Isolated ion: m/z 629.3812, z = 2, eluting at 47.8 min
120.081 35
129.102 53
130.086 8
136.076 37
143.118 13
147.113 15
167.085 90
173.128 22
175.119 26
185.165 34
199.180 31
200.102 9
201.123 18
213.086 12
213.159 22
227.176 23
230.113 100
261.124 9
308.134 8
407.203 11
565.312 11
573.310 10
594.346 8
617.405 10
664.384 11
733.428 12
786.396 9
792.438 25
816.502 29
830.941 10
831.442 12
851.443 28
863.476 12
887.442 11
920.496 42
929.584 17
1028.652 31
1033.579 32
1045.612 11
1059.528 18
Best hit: LVAQLYKIVPN
Certainty: 99%
Chemical formula: C60H100N14O15; Intensity explained: 33%; From protein: Citrate synthase, mitochondrial (CS, O75390); Residues: 376-386; Residues the ladder does not order: L1-V2, A3-L5, Y6-K7, P10-N11
Peak identities:
230.11 y2 +PN
733.43 y6
1045.61 y9 +AQL
213.16 b2 +LV
816.50 b7
929.58 b8 +I
1028.65 b9 +V
213.09 y2-NH3
185.17 a2
136.08 imm. Y

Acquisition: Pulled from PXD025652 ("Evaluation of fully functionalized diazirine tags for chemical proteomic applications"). Organism: Homo sapiens. The protease here was trypsin. Acquired on Orbitrap Fusion Lumos with HCD.